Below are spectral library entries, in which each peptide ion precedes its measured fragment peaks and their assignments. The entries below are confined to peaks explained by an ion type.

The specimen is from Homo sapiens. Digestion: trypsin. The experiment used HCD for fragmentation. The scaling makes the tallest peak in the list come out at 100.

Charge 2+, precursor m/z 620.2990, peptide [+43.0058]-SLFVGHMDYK
86.097 100 immonium L/I
110.072 36 immonium H
120.081 54 immonium F
129.102 56 y1-H2O
130.087 19 y1-NH3
136.076 30 immonium Y
147.112 32 y1
226.119 35 b2-H2O
244.129 23 b2
294.154 5 int VGH
310.175 33 y2
391.194 6 b3
425.196 5 y3
556.251 5 y4
693.305 6 y5
750.330 31 y6
849.393 36 y7
930.407 7 b8
996.450 23 y8
ID confidence: secure

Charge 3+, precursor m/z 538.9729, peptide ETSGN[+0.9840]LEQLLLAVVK
101.071 27 immonium Q
102.055 44 a1
129.102 23 y1-H2O
130.086 18 y1-NH3
145.060 11 int SG
147.112 46 y1
171.112 11 int AV
185.128 23 int LA
199.180 27 int LL-CO
201.123 45 int N[+0.9840]L-CO
203.102 14 a2
213.086 21 b2-H2O
227.175 38 int LL
229.118 11 int N[+0.9840]L
231.097 13 b2
240.097 28 int EQ-H2O
246.181 66 y2
258.108 16 int EQ
260.087 26 int SGN[+0.9840]
284.196 40 int LAV
298.212 43 int LLA
300.118 11 b3-H2O
340.259 10 int LLL
345.248 33 y3
357.139 12 b4-H2O
358.161 10 int N[+0.9840]LE
373.171 19 int SGN[+0.9840]L
383.262 13 int LAVV
397.280 30 int LLAV
411.295 14 int LLLA
416.285 73 y4
472.166 35 b5-H2O
490.177 14 b5
529.370 100 y5
585.252 29 b6-H2O
603.261 17 b6
642.453 98 y6
714.291 12 b7-H2O
755.537 50 y7
866.570 15 y8-NH3
883.596 17 y8
ID confidence: secure